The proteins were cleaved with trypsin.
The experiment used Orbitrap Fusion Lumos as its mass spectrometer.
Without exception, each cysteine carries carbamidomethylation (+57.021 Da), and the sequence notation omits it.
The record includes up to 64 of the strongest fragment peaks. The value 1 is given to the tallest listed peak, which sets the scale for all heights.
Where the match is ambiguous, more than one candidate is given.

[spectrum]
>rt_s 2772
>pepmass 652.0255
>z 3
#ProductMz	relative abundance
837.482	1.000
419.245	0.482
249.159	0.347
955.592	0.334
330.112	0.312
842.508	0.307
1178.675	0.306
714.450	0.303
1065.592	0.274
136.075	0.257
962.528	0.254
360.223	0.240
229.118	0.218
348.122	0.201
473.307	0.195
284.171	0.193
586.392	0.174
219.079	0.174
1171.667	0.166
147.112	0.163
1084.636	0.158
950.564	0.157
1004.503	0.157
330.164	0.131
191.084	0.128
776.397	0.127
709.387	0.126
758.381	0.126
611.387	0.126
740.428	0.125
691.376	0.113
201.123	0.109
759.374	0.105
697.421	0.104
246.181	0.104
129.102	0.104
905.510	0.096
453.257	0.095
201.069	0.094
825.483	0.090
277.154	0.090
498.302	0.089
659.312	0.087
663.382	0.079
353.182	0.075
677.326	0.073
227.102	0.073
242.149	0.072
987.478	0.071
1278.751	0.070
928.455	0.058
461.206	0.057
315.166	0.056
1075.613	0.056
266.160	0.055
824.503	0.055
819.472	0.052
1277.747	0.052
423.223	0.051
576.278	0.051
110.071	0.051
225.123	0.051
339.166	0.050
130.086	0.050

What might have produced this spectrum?
IYGQNTVIDIPELTLHK
Confidence: 99%

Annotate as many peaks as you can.
imm H (110.071); y1-H2O (129.102); y1-NH3 (130.086); imm Y (136.075); y1 (147.112); internal-TV (201.123); internal-PE (227.102); internal-ID (229.118); a2 (249.159); y2-H2O (266.160); b2 (277.154); y2 (284.171); internal-NTV (315.166); y7++ (419.245); y4 (498.302); b5 (576.278); y5 (611.387); b6-H2O (659.312); b6 (677.326); internal-PELTLH (691.376); y6 (740.428); b7-H2O (758.381); b7 (776.397); y7-H2O (819.472); y7 (837.482); y8 (950.564); b9-NH3 (987.478); b9 (1004.503); y9 (1065.592); y10 (1178.675); y11 (1277.747); y11 M+1 (1278.751)
Probably mixed in: MSELQQLLNVK, 2+, precursor 651.86. Ions: b2 (219.079); y2 (246.181); b3 (348.122); y3 (360.223); b4 (461.206); y4 (473.307); y5 (586.392); y6 (714.450); y7 (842.508); y8 (955.592); y9 (1084.636); y10 (1171.667)